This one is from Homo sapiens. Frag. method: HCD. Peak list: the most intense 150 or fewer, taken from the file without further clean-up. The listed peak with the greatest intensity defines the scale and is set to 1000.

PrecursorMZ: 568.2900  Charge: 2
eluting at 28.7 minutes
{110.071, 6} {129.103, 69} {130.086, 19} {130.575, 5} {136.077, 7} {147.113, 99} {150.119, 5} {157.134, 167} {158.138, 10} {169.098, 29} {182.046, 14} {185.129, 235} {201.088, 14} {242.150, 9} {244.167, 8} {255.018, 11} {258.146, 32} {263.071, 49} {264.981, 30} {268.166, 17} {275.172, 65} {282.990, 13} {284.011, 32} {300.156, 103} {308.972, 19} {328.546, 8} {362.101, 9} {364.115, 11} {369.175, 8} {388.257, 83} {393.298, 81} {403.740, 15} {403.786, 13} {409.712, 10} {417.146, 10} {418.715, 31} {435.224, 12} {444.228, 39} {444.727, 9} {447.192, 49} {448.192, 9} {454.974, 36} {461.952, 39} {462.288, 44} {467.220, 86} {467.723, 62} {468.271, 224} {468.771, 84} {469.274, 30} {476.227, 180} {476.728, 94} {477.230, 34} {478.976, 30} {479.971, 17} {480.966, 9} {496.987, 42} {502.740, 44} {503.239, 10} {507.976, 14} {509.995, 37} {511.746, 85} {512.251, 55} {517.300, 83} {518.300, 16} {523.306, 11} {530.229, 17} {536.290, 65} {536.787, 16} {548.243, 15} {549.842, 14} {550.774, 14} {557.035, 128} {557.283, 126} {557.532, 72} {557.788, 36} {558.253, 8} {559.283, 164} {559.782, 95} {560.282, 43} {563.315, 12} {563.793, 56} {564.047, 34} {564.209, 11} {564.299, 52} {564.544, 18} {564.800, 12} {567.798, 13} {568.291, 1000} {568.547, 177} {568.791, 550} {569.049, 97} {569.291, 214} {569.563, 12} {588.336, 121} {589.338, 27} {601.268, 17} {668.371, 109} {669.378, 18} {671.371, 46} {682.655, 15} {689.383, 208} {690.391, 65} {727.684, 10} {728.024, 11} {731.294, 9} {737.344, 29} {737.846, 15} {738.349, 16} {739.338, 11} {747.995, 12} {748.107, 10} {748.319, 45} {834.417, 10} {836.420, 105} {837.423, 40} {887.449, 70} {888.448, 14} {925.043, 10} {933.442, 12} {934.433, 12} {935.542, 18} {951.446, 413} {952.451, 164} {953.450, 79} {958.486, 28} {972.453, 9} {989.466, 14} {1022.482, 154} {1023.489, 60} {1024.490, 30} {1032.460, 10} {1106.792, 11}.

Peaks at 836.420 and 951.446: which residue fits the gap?
It works out to 115.026, which fits aspartate (D) (residue mass 115.027).

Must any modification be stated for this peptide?
Yes, specifically oxidation on M4.

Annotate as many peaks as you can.
y1+ +K: 147.113
y2+ +Q: 275.172
y3+ +L: 388.257
y4+ +E: 517.300
y5+ +A: 588.336
y6+ +T: 689.383
y7+ +M[Oxidation]: 836.420
y7++: 418.715
y8+ +D: 951.446
y8++: 476.227
y9+ +A: 1022.482
y9++: 511.746
b2+ +LA: 185.129
b3+ +D: 300.156
b4+ +M[Oxidation]: 447.192
b5+ +T: 548.243
b7+ +AE: 748.319
b9+ +LQ: 989.466
y1-H2O+: 129.103
y1-NH3+: 130.086
y2-NH3+: 258.146
y6-H2O+: 671.371
y7-H2O++: 409.712
y8-CH4SO+: 887.449
y8-H2O+: 933.442
y8-CH4SO++: 444.228
y8-H2O++: 467.220
y9-CH4SO+: 958.486
y9-H2O++: 502.740
b5-H2O+: 530.229
b6-H2O+: 601.268
a2+: 157.134
precursor-CH4SO++: 536.290
precursor-H2O++: 559.283
precursor++: 568.291
int. AE: 201.088
int. LQ: 242.150
int. DM[Oxidation]: 263.071
int. DM[Oxidation]T: 364.115
a2+ isotope: 158.138
y8-CH4SO++ isotope: 444.727
b4+ isotope: 448.192
y8-H2O++ isotope: 467.723
y8++ isotope: 476.728
y8++ 2nd isotope: 477.230
y9-H2O++ isotope: 503.239
y9++ isotope: 512.251
y4+ isotope: 518.300
precursor-CH4SO++ isotope: 536.787
precursor-H2O++ isotope: 559.782
precursor-H2O++ 2nd isotope: 560.282
precursor++ isotope: 568.791
precursor++ 2nd isotope: 569.291
y5+ isotope: 589.338
y6+ isotope: 690.391
y7+ isotope: 837.423
y8-CH4SO+ isotope: 888.448
y8+ isotope: 952.451
y8+ 2nd isotope: 953.450
y9+ isotope: 1023.489
y9+ 2nd isotope: 1024.490

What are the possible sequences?
* LADM[Oxidation]TAELQK: 0.99

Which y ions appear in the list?
y1, y2, y3, y4, y5, y6, y7, y8 and y9.

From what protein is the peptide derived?
Signal-transducing adaptor protein 2 (STAP2, Q9UGK3), residues 384 to 393.

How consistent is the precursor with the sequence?
Taking 568.2868 as the calculated m/z, the error equals +5.6 ppm.

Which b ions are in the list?
b2, b3, b4, b5, b7 and b9.